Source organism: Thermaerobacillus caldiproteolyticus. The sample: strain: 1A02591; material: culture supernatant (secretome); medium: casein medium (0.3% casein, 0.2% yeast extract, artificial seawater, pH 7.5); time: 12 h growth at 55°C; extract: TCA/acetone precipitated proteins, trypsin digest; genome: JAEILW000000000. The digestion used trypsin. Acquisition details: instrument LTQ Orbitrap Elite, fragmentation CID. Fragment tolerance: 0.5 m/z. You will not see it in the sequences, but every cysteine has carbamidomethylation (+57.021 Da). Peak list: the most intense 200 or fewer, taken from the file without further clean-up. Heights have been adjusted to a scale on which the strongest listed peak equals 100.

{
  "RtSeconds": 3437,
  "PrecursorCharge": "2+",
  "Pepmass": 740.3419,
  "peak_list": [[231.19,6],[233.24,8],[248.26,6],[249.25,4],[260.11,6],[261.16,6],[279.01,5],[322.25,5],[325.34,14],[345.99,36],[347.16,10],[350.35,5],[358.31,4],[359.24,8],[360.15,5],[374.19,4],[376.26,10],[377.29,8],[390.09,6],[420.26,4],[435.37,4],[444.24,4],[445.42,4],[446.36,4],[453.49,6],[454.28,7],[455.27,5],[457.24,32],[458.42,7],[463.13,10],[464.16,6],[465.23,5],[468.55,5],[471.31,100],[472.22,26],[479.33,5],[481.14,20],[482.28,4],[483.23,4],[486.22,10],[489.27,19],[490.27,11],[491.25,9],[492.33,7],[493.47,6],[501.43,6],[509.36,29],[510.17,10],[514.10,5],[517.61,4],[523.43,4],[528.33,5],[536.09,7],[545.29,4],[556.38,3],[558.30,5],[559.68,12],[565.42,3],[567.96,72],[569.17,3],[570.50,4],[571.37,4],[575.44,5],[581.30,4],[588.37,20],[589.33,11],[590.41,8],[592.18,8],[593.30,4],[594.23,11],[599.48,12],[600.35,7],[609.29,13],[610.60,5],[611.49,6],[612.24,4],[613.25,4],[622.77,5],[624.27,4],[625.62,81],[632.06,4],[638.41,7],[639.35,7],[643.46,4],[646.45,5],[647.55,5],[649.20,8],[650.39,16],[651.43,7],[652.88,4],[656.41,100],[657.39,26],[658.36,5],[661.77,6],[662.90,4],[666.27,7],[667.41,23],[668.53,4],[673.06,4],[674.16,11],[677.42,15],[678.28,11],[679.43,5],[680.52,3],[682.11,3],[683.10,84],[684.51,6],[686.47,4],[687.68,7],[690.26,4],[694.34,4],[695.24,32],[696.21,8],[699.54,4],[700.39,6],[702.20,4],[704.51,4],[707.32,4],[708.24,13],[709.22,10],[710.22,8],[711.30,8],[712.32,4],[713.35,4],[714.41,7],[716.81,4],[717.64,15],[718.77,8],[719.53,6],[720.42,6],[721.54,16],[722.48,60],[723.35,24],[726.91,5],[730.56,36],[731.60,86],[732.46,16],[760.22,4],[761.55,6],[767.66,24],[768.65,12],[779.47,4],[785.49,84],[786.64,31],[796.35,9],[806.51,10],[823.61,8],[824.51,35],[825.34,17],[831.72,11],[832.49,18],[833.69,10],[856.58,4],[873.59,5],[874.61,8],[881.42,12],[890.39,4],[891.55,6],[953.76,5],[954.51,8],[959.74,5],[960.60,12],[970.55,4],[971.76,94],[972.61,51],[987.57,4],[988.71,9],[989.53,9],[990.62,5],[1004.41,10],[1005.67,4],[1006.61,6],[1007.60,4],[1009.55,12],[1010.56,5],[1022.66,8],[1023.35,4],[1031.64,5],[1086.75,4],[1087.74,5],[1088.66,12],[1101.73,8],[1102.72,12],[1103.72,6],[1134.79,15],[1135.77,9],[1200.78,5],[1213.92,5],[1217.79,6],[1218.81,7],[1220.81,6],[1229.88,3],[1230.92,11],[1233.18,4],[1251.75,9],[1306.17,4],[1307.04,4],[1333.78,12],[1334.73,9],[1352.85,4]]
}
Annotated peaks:
231.19 b2
345.99 b3
374.19 y3
471.31 y4
472.22 y4 13C
481.14 a4
509.36 b4
510.17 b4 13C
567.96 y9 2+
599.48 y5
625.62 y10 2+
656.41 y6
657.39 y6 13C
667.41 a5 or b11 2+
683.10 y11 2+
695.24 b5
696.21 b5 13C
731.60 parent-H2O 2+
785.49 y7
786.64 y7 13C
824.51 b6
825.34 b6 13C
881.42 b7
971.76 y8
972.61 y8 13C
1009.55 b8
1010.56 b8 13C
1134.79 y9
1135.77 y9 13C
1333.78 b11
1334.73 b11 13C
Best candidate: N[Deamidated]DDYWEGKPNLK
Probability correct: 0.98
Elemental formula: C66H94N16O23 | Precursor error: +1.0 ppm | Explained intensity: 47% | Bonds covered: 10 of 11 | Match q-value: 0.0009 | From protein: Peptide/nickel transport system substrate-binding protein (HNR31_003217, A0A7W0C114) | Position in protein: 262-273 | Neutral mass: 1478.669 Da | Order taken from the database: N10-L11